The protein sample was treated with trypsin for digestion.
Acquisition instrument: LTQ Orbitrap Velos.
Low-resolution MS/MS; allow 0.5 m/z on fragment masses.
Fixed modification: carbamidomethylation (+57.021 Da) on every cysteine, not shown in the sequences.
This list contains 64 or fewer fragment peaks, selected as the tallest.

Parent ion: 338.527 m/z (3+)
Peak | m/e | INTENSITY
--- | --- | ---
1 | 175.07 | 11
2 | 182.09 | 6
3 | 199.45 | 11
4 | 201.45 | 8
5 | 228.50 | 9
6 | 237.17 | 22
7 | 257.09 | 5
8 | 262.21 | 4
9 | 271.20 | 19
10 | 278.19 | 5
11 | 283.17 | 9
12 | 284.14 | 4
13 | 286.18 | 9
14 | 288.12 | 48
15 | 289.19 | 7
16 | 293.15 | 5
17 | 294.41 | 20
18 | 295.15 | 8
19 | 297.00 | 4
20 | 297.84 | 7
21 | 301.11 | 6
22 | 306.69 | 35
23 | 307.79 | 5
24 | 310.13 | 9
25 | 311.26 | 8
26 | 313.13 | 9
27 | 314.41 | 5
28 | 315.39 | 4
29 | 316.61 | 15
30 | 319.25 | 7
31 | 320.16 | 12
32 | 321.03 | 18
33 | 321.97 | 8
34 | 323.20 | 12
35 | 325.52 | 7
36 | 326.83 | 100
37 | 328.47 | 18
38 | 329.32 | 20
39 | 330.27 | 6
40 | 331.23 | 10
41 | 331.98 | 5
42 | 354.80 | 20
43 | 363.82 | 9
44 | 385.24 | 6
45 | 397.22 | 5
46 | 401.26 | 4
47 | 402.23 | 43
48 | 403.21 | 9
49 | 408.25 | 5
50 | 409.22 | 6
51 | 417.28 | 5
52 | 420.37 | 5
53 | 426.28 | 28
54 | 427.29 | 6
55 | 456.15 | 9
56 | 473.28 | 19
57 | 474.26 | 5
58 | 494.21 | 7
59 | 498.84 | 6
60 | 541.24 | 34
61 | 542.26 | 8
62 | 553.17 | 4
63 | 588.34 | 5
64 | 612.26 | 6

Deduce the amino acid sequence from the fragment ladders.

The neutral mass is 1012.559 Da for the 3+ precursor at m/z 338.527.

y series (read from the C-terminus; start 19.018, water plus a proton):
y1 175.07: +156.05 = R
y2 288.12: +113.05 = L/I
y3 402.23: +114.11 = N
y4 473.28: +71.05 = A
y5 588.34: +115.06 = D
Gap from the last y ion to MH+: 425.23 = an unread stretch

Starting from a proton (1.007), the b series reads from the N-terminus:
b 313.13: +312.12 = a mass that would fit R + R
b 426.28: +113.15 = L/I
b 541.24: +114.96 = D
b 612.26: +71.02 = A
End of the b ladder to MH+ - H2O: 383.30 = an unread stretch

So far the sequence reads <312.12>LDANLR, with masses in place of the unread parts. L stands for leucine or isoleucine, which have the same mass.

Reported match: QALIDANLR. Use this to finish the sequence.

QAL weighs 312.180, for the gap of 312.12.
The peptide's calculated mass is 1012.567 Da.

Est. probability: 99%
Peaks accounted for: 175.07 y(1), 182.09 b(2)-18, 237.17 y(4)^2+, 271.20 b(5)^2+ or y(2)-17, 288.12 y(2), 295.15 b(3)-18 or y(5)^2+, 306.69 b(6)^2+, 313.13 b(3), 354.80 b(7)-18^2+, 363.82 b(7)^2+, 402.23 y(3), 403.21 y(3) isotope, 426.28 b(4), 427.29 b(4) isotope, 473.28 y(4), 474.26 y(4) isotope, 541.24 b(5), 542.26 b(5) isotope, 588.34 y(5), 612.26 b(6)